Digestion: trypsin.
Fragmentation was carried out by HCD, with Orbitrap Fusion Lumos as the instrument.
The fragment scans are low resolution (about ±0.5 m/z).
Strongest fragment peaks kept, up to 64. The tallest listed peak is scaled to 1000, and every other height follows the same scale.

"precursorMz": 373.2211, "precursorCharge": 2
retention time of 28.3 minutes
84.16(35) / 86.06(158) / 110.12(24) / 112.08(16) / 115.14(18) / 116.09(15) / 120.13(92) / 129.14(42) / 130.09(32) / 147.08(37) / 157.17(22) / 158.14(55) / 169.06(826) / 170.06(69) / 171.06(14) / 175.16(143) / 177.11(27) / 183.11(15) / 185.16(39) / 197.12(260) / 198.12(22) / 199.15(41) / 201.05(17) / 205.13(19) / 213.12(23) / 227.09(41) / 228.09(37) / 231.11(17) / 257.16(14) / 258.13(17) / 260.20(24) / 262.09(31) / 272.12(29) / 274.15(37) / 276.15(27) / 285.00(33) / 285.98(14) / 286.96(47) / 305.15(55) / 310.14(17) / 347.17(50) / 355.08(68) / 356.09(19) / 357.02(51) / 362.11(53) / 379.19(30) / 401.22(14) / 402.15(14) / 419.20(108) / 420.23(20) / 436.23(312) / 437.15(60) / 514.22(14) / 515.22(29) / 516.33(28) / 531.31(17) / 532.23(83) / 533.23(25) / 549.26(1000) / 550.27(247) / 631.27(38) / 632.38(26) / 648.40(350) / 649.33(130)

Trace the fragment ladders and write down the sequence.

Precursor m/z 373.2211 at 2+ works out to 744.428 Da neutral mass.

y ions, from the C-terminus, starting at water plus a proton (19.018):
y1 175.16: +156.14 = R
y3 379.19: +204.03 = possibly F + G, or G + M(+15.99) (order not shown)
y4 436.23: +57.04 = G
y5 549.26: +113.03 = L/I
y6 648.40: +99.14 = V
From the final y ion to the whole peptide (MH+): 97.03 = P

Partial sequence: PVLG<204.03>R. Each L may be isoleucine.

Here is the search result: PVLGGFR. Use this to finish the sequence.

204.03: GF, 204.090 by calculation
Its calculated mass is 744.428 Da, and the precursor gives 744.428.

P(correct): 99%
Explained peaks: y5 = 549.26, a2 = 169.06, y6 = 648.40, y4 = 436.23, b2 = 197.12, y5 isotope = 550.27, Imm-L/I = 86.06, y1 = 175.16, y6 isotope = 649.33, y4-NH3 = 419.20, Imm-F = 120.13, y5-NH3 = 532.23, y4 isotope = 437.15, y2-NH3 = 305.15, y1-NH3 = 158.14, y3 = 379.19, y5-NH3 isotope = 533.23, y1-H2O = 157.17, y4-NH3 isotope = 420.23